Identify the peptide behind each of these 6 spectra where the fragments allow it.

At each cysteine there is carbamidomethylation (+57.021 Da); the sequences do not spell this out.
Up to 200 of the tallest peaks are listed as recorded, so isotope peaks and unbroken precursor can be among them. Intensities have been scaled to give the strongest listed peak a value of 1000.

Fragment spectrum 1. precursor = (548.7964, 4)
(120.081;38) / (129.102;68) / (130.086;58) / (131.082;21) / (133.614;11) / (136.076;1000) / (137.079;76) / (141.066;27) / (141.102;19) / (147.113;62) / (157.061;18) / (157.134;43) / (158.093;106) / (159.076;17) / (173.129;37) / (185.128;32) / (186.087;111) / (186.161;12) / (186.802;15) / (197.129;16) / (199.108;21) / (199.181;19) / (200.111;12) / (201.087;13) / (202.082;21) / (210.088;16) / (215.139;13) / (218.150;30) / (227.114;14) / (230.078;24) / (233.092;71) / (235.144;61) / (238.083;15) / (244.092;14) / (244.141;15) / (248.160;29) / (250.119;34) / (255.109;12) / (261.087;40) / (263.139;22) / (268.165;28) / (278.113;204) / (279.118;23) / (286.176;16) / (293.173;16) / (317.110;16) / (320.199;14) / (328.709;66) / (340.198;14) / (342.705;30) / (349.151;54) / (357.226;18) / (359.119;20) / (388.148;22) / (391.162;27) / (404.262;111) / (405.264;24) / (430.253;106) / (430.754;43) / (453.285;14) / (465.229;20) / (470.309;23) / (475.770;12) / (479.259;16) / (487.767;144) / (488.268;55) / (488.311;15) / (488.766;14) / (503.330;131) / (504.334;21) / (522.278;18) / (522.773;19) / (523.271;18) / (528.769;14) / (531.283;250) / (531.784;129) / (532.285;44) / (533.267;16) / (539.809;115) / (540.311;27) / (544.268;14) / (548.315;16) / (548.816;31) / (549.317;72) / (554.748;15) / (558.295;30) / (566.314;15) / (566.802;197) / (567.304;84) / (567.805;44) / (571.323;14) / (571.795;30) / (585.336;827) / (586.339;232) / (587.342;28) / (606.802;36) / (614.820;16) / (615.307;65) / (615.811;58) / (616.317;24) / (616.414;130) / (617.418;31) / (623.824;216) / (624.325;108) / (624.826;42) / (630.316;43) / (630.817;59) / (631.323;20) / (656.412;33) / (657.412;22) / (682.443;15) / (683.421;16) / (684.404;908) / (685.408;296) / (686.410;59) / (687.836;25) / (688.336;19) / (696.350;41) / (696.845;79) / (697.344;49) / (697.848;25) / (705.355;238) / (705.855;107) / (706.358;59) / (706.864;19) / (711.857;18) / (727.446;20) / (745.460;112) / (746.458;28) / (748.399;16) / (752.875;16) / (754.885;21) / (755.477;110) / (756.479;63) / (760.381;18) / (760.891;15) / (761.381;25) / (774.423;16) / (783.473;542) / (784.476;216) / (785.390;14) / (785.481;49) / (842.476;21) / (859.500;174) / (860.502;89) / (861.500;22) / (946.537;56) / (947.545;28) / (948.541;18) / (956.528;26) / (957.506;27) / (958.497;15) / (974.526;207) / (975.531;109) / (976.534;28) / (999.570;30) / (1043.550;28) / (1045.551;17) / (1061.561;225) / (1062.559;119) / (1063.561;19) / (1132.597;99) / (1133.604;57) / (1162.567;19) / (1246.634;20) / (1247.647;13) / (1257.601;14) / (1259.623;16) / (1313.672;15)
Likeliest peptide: not identified

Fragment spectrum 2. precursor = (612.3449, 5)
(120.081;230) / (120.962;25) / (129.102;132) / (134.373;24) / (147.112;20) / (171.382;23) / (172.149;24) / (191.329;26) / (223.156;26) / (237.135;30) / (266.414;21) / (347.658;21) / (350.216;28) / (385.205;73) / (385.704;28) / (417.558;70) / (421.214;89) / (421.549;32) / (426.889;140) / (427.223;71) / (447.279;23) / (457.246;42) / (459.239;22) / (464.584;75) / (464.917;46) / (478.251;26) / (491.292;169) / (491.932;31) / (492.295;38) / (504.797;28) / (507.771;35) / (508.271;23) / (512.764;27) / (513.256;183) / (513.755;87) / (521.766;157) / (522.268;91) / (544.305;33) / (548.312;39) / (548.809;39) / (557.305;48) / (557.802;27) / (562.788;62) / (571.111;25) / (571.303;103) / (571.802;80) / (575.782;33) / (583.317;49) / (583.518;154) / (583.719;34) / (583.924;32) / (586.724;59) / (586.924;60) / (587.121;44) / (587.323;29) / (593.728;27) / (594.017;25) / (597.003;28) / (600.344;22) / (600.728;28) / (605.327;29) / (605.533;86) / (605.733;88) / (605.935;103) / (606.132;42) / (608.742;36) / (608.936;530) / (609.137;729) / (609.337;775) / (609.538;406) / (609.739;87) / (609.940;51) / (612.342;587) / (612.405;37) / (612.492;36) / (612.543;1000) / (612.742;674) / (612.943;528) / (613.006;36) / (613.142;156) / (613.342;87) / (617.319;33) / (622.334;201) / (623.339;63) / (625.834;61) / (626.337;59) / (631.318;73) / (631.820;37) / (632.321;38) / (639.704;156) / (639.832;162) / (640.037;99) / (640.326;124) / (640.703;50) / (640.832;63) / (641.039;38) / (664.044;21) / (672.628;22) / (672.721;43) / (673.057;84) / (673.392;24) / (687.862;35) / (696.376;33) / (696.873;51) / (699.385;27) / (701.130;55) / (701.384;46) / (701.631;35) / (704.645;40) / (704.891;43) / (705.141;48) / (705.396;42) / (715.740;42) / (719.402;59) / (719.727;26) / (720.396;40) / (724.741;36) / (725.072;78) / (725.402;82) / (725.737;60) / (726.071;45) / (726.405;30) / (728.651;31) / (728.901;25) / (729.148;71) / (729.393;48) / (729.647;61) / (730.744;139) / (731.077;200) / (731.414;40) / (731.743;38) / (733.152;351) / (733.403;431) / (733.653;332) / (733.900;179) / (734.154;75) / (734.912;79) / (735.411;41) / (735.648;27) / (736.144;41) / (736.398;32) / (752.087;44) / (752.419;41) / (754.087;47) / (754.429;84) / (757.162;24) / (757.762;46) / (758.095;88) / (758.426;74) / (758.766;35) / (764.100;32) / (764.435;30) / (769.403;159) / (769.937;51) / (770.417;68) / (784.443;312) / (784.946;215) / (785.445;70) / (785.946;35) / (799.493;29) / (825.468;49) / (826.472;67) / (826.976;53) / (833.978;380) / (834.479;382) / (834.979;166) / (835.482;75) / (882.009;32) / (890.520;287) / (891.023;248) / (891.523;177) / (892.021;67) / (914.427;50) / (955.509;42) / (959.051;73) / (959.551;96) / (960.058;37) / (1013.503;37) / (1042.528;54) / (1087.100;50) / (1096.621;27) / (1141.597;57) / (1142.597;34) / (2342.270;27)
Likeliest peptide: unidentified

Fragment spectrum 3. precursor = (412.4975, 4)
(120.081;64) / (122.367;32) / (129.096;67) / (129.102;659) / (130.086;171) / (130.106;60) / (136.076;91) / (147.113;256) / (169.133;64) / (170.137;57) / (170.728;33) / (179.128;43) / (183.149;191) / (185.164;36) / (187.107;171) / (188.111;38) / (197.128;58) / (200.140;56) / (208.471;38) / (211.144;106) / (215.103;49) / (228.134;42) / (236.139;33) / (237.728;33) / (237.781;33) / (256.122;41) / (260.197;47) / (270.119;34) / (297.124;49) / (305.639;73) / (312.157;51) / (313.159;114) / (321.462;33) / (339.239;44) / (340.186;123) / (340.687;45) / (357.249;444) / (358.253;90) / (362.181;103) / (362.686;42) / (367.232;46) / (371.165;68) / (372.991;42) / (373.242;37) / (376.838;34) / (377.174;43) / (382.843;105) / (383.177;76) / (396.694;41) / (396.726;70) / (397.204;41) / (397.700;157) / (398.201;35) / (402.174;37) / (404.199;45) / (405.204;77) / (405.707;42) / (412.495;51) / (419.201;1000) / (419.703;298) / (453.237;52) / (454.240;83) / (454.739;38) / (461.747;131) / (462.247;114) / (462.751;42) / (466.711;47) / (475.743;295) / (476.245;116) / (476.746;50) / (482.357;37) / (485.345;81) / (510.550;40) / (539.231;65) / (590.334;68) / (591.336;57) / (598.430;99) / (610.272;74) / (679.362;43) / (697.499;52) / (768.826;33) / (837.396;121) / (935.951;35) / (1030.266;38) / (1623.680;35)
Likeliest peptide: no reliable match

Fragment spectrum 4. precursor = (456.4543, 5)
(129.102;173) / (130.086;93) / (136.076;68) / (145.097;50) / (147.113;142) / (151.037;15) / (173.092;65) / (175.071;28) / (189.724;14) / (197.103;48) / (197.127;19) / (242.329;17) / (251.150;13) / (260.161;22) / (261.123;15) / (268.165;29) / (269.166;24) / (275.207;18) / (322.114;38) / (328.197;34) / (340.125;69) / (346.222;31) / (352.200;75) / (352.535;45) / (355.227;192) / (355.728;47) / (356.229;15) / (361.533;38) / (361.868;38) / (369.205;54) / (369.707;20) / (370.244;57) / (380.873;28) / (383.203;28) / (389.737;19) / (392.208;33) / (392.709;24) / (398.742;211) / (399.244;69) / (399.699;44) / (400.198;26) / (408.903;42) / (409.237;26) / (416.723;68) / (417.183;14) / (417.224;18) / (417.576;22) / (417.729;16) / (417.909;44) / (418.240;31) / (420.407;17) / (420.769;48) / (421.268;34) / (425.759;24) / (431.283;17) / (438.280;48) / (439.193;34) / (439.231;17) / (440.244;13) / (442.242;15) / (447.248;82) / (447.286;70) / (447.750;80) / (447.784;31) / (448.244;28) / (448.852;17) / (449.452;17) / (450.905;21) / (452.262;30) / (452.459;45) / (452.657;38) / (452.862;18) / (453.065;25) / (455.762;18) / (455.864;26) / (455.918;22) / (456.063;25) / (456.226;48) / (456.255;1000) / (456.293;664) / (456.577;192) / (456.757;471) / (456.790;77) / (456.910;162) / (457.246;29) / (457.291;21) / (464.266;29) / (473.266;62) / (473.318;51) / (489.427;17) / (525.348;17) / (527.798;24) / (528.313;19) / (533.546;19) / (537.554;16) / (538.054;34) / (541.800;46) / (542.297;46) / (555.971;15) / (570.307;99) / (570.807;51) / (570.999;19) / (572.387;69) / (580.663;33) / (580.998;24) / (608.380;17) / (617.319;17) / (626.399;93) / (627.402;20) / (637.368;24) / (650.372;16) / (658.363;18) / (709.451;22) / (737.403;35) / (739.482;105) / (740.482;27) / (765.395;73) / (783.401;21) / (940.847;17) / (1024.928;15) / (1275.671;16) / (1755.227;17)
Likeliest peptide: unassigned

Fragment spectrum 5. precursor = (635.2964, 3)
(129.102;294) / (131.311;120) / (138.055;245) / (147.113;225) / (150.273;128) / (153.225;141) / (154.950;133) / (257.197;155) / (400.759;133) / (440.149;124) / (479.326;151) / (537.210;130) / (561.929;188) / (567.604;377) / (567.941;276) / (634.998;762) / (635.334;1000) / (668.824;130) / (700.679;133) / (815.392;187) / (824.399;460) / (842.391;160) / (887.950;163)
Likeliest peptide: no peptide assigned

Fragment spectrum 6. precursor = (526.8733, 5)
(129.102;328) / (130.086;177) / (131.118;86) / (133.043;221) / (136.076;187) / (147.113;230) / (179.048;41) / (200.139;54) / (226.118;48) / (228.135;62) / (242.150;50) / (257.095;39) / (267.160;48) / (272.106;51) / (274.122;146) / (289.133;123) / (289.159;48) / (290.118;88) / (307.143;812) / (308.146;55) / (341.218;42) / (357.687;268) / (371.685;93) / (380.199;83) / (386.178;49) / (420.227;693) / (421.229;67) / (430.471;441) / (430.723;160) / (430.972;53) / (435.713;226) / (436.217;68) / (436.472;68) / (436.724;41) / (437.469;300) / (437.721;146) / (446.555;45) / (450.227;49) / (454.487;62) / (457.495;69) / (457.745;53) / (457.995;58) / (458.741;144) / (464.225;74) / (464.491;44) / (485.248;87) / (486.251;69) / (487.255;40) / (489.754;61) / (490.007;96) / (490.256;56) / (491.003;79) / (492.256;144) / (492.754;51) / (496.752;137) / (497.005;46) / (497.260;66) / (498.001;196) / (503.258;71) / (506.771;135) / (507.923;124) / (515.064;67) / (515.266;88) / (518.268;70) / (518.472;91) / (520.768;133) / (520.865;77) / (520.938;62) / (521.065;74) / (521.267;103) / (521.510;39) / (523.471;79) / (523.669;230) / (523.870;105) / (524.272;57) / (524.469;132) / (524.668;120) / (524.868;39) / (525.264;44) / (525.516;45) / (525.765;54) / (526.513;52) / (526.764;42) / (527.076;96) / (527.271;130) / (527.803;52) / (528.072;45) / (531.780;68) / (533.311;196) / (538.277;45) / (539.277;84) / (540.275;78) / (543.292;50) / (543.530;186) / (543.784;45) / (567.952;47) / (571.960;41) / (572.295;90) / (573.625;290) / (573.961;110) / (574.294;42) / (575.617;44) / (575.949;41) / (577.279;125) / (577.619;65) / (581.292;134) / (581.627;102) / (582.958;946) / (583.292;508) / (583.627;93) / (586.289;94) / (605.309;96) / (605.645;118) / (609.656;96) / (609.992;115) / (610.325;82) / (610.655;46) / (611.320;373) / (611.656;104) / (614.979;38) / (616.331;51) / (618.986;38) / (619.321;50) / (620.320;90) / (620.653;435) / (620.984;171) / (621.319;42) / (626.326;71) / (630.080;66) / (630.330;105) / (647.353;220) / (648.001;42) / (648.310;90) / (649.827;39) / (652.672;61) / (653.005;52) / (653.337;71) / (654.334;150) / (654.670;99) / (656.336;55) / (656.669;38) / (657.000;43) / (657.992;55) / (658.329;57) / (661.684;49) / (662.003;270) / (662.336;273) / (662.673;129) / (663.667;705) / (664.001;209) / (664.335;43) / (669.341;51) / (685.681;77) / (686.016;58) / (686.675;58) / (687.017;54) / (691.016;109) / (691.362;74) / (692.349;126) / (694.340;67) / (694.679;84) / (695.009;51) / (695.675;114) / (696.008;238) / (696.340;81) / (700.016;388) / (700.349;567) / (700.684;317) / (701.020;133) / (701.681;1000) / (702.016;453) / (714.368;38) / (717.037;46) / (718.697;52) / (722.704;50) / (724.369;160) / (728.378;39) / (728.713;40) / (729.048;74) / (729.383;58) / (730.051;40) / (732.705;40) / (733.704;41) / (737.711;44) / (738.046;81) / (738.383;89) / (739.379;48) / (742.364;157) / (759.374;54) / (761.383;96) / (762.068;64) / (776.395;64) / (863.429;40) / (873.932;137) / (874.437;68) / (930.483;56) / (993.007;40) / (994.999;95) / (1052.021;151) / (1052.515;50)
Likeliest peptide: unidentified

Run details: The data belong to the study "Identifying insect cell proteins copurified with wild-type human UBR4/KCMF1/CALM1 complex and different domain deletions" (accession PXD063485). Biological source: Trichoplusia ni. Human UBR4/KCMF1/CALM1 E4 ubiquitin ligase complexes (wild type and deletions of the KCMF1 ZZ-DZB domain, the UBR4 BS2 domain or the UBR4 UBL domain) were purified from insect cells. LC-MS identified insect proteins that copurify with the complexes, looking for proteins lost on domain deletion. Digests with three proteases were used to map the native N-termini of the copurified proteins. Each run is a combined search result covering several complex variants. Sample details: strain: High Five cells; material: purified recombinant human UBR4/KCMF1/CALM1 complex with copurified insect proteins; extract: HisTrap affinity and size-exclusion purification. Protein digestion was performed with trypsin. Acquisition: HCD on Orbitrap Exploris 480.